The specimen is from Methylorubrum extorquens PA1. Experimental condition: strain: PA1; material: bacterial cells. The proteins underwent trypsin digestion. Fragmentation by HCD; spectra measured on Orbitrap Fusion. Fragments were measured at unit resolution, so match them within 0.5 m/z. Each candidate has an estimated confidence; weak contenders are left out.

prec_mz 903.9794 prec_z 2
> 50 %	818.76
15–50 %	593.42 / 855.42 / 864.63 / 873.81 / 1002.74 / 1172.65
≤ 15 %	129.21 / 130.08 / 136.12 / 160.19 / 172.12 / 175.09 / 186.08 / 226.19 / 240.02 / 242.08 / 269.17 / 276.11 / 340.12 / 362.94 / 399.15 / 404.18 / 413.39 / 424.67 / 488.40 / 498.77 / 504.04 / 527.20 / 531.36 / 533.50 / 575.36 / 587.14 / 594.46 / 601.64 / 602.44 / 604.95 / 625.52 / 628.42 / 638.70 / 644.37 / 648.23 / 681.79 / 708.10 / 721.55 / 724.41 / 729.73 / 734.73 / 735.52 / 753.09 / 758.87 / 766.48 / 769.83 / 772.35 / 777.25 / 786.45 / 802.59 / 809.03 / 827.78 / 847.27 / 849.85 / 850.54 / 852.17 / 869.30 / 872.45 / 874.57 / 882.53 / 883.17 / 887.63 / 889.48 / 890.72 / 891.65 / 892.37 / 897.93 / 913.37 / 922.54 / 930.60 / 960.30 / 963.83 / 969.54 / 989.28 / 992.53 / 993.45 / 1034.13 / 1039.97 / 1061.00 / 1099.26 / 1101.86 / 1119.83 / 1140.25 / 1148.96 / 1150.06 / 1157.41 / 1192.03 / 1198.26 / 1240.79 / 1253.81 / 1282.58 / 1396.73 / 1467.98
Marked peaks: 175.09 [y1 +R] | 593.42 [y5] | 721.55 [y6 +K] | 891.65 [y8 +GI] | 625.52 [y12²⁺] | 1396.73 [y13 +F] | 1467.98 [y14 +A] | 769.83 [y15²⁺ +A] | 818.76 [y16²⁺ +P] | 172.12 [b1 +(carb)-Q] | 269.17 [b2 +P] | 340.12 [b3 +A] | 136.12 [immonium Y] | 594.46 [y5 13C]
Putative peptide: (carb)-QPAAFTGTVGIKPTYGR
Match confidence: very likely
Could also be: none
Modifications: carbamylation on the N-terminus
Chemical formula: C81H127N23O24
Mass error: +1.0 ppm
Cleavages seen: 9 of 16
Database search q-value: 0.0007
Protein: Glutamyl-tRNA(Gln) amidotransferase subunit A (gatA, A9W748)
Location: 185-201
Residues the ladder does not order: T6-V9, G10-I11, P13-G16